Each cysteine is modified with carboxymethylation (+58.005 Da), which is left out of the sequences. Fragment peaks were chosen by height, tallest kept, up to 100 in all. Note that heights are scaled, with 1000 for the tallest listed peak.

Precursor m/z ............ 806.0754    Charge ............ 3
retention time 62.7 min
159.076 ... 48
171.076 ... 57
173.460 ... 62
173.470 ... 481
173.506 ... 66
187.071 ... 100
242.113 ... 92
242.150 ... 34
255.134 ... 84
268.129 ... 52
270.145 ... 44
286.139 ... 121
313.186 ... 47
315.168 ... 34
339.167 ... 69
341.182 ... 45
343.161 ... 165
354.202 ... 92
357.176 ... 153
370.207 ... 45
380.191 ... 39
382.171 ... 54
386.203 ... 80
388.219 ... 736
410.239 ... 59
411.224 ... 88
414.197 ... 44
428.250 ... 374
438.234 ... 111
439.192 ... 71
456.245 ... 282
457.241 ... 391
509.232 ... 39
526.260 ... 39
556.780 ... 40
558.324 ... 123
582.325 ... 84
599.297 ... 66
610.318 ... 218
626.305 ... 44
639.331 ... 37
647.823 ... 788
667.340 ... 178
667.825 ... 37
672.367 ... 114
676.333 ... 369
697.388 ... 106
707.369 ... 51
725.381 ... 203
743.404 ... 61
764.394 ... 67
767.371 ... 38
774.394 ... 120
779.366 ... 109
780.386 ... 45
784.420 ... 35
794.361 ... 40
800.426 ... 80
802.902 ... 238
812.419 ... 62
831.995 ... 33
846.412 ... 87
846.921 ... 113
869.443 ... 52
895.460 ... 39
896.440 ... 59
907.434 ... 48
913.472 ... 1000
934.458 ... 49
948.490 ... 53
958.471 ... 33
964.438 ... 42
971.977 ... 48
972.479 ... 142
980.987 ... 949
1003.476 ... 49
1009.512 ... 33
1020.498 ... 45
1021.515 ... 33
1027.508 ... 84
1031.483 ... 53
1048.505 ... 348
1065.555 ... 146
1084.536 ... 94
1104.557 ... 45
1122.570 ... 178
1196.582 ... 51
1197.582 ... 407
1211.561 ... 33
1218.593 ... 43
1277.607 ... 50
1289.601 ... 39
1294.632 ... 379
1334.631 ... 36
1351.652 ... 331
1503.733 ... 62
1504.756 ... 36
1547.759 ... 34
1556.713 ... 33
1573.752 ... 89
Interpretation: GEVGLP[+15.9949]GVSGPVGPP[+15.9949]GNP[+15.9949]GANGLP[+15.9949]GAK (confidence 0.70)
Observed mass: 2415.204 Da
Assignments: a2+ (159.076) | int. P[+15.9949]G (171.076) | b2+ (187.071) | int. SGP (242.113) | b3-H2O+ (268.129) | int. P[+15.9949]GV (270.145) | b3+ (286.139) | a4+ (315.168) | int. GLP[+15.9949]G (341.182) | b4+ (343.161) | int. P[+15.9949]GVS (357.176) | y4-H2O+ (370.207) | int. PP[+15.9949]GN (382.171) | y4+ (388.219) | int. P[+15.9949]GVSG (414.197) | a5+ (428.250) | b5-H2O+ (438.234) | b5+ (456.245) | y10++ (457.241) | int. P[+15.9949]GANGL (526.260) | y6+ (558.324) | y13++ (599.297) | y14++ (647.823) | y15-NH3++ (667.825) | y7+ (672.367) | y15++ (676.333) | a8+ (697.388) | b8-H2O+ (707.369) | b8+ (725.381) | y8+ (743.404) | y17++ (774.394) | a9+ (784.420) | y9+ (800.426) | y18++ (802.902) | b9+ (812.419) | y19++ (846.412) | y19++ isotope (846.921) | b10+ (869.443) | y10-NH3+ (896.440) | y10+ (913.472) | y22-H2O++ (971.977) | y22-NH3++ (972.479) | y22++ (980.987) | y11+ (1027.508) | b12+ (1065.555) | y12+ (1084.536) | b13-H2O+ (1104.557) | b13+ (1122.570) | y13+ (1197.582) | y14-NH3+ (1277.607) | y14+ (1294.632) | y15-NH3+ (1334.631) | y15+ (1351.652) | b17+ (1503.733)

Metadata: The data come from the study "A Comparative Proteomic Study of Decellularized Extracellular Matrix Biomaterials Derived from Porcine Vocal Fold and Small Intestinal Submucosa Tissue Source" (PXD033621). Sampled organism(s): Sus scrofa. Vocal fold dECM made by NaCl lysis, nuclease and isopropanol washes, then cryomilling. Lysates run as a single stacking gel band, reduced with DTT, alkylated with iodoacetic acid, trypsin digested. Nano-LC C18 3 h gradient, Orbitrap Fusion, HCD top speed. Proteolysis: trypsin. Instrument of acquisition: Orbitrap Fusion.